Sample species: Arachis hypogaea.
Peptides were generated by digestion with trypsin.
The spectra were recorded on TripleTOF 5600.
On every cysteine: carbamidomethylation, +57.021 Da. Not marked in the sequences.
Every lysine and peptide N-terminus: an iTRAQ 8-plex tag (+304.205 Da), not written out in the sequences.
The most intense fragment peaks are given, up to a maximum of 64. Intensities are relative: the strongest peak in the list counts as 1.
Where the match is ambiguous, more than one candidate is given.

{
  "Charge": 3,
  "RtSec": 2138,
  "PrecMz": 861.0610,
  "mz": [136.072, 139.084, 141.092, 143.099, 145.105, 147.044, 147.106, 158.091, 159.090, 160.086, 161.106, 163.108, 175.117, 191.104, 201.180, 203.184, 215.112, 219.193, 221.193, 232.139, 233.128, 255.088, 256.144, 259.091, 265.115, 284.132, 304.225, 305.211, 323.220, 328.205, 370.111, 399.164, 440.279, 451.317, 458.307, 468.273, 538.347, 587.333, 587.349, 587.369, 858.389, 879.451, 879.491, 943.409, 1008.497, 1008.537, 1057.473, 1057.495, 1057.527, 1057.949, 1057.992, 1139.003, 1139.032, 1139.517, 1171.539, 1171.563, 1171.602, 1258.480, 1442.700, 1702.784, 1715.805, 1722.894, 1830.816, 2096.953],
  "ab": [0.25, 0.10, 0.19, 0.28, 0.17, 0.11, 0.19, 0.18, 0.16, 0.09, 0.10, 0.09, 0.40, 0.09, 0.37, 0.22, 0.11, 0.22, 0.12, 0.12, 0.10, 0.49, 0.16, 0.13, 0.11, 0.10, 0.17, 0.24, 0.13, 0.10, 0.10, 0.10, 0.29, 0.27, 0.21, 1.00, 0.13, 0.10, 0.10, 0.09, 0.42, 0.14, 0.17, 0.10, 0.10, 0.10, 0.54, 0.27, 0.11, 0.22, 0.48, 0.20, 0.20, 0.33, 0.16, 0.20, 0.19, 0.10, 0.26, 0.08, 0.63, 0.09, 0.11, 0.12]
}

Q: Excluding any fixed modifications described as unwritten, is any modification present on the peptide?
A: Yes. On the peptide: deamidation on Q11.

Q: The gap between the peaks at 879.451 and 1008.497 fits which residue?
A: A difference of 129.046 is observed; it matches glutamine (Q) with deamidation, residue mass 129.043.

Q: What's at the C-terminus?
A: The residue is arginine (R).

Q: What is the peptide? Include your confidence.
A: YPWEGSDRDYQ(deam)YEELLGR (prob. 99%)

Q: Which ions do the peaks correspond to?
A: y1 = 175.12 | y2 = 232.14 | y4 = 458.31 | y5 = 587.35 | y7 = 879.45 | y8 = 1008.50 | y9 = 1171.56 | y11 = 1442.70 | y15 = 1830.82 | y17^2 = 1057.47 | b1 = 468.27 | b7 = 1139.52 | b11 = 1702.78 | y1-NH3 = 158.09 | y2-NH3 = 215.11 | a1 = 440.28 | W immonium = 159.09 | intact tag = 305.21

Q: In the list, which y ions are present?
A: y1, y2, y4, y5, y7, y8, y9, y11, y15 and y17.

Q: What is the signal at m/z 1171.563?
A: At m/z 1171.563 the ion is y9, which denotes the last 9 residues (YQYEELLGR), charge 1+.

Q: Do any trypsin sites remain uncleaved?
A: 1 (after R8).

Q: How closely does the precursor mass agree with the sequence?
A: The error is -18.0 ppm relative to the theoretical m/z of 861.0765.